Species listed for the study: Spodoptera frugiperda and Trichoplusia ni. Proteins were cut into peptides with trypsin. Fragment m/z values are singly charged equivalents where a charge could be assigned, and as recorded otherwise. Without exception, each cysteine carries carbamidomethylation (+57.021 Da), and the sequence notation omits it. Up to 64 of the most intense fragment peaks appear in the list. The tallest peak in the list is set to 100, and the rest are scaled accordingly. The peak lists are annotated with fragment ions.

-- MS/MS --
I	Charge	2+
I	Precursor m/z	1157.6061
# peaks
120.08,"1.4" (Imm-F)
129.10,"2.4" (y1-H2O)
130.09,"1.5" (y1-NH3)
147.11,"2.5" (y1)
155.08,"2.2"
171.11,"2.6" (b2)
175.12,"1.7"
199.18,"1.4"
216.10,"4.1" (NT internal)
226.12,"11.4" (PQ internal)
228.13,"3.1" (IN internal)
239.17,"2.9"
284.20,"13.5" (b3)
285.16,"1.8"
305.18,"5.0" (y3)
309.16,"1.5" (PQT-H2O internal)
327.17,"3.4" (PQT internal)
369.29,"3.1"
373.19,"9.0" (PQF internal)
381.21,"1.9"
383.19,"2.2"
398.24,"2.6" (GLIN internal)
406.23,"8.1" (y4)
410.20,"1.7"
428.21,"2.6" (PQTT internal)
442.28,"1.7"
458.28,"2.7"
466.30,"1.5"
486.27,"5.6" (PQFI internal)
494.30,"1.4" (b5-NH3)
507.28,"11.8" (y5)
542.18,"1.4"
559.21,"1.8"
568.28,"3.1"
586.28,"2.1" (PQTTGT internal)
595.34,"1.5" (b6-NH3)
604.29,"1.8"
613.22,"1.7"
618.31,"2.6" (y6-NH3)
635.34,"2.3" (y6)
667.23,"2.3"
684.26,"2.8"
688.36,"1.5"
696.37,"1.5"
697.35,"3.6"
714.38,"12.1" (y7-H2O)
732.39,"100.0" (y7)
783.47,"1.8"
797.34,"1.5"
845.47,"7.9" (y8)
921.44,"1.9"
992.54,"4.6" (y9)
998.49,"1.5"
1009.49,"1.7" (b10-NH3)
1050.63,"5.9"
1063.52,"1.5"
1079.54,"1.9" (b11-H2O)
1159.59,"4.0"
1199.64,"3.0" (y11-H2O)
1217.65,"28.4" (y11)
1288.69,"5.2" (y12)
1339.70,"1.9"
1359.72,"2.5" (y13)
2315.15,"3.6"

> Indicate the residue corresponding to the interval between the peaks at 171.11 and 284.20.
Gap of 113.09 observed, consistent with residue mass 113.08 for leucine or isoleucine (L/I).

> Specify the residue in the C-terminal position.
K, that is, lysine.

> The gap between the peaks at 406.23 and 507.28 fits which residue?
The spacing of 101.05 matches threonine (T), whose residue mass is 101.05.

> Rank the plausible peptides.
1. LGLINTNNDAAPQFIPQTTGTK - 98%

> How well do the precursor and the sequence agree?
Theory gives m/z 1157.6055; the error is then +0.5 ppm.

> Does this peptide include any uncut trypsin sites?
No site was missed.

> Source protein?
Protein suppressor of sable isoform X1 (LOC118268722, A0A9R0D3Z5, Spodoptera frugiperda), residues 495 to 516 (not unique: other genes encoding it, 1).

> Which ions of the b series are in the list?
b2 and b3.